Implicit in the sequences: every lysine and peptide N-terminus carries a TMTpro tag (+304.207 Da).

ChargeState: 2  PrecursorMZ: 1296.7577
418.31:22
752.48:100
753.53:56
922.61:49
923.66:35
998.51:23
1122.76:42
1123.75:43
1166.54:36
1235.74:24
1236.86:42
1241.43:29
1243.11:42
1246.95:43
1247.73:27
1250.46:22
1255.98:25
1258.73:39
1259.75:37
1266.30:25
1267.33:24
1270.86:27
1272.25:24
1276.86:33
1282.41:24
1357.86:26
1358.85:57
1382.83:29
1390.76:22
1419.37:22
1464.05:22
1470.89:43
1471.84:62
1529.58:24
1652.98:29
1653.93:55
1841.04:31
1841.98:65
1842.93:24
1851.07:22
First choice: LPIDVTEGEVISLGLPFGK, 90%
PTMs: only the fixed ones | Precursor error: -2.4 ppm | Cleavages seen: 7 of 18 | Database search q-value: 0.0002 | Protein's organism: Homo sapiens | Neutral mass: 2591.501 Da | Stretches of unproven order: P2-G8, S12-L13, G14-L15, P16-K19
Marked peaks: {"y4+": 752.48, "y4+ M+1": 753.53, "y6+": 922.61, "b11+": 1470.89, "y8+": 1122.76, "b9+": 1258.73, "b9+ M+1": 1259.75, "y6+ M+1": 923.66, "b15+": 1841.04, "b13-H2O+": 1652.98, "b10+": 1357.86, "y9+": 1235.74, "b1+": 418.31, "y11+": 1464.05}

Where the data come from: Source species: Homo sapiens. Experimental condition: strain: HEK293T; material: cultured cells; extract: AHA-labelled newly synthesized proteins, streptavidin enrichment. Protease used: trypsin. Instrument: Orbitrap Fusion Lumos, CID. MS2 resolution: low (0.5 m/z tolerance).